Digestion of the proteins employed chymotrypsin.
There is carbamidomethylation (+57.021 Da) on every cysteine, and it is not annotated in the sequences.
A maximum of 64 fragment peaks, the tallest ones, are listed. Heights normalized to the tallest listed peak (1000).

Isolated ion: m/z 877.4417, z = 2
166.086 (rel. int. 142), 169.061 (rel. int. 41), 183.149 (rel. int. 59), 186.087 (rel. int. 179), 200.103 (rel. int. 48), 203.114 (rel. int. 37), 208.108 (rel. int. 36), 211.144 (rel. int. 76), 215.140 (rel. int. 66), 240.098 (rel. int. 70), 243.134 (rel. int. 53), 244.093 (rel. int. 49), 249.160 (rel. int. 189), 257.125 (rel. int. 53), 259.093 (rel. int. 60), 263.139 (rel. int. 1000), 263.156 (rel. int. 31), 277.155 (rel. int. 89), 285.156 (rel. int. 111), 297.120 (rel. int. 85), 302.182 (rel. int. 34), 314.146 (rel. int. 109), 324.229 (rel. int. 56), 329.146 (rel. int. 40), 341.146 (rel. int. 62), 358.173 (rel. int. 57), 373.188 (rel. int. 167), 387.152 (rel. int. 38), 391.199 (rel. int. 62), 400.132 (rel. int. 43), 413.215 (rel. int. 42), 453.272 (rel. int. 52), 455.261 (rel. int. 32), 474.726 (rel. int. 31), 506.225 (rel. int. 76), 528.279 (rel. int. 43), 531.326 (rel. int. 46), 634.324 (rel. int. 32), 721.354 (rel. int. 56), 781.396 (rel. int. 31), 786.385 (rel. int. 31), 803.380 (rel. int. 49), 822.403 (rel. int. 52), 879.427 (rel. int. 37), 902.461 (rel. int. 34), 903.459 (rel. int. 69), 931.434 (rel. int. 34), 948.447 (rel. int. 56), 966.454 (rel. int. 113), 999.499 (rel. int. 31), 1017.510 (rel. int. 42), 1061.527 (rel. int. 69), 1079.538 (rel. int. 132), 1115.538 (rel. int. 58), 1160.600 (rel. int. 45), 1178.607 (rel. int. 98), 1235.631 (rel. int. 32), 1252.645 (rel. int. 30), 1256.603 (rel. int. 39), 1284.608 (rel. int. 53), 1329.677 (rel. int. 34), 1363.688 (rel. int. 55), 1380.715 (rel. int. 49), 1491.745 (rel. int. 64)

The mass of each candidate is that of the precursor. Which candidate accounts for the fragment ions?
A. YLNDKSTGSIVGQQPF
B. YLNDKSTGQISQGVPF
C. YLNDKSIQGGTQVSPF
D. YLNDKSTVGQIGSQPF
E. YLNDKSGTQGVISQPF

It is A, YLNDKSTGSIVGQQPF. The b and y ions that match come to 15 for A, 11 for B, 9 for C, 10 for D and 10 for E.

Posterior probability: 0.99
Matched peaks: 263.139 y2, 249.160 a2, 186.087 int(GQ), 373.188 b3-H2O, 166.086 y1, 1079.538 b10, 966.454 b9, 285.156 int(VGQ), 314.146 int(GQQ), 1178.607 b11, 277.155 b2, 506.225 b4, 1061.527 b10-H2O, 1491.745 b14, 391.199 b3, 358.173 int(NDK), 721.354 b6, 948.447 b9-H2O, 1363.688 b13, 257.125 int(QQ), 822.403 b7, 1160.600 b11-H2O, 413.215 int(VGQQ), 879.427 b8, 1235.631 b12, 634.324 b5, 474.726 b9-H2O^2, 786.385 b15-NH3^2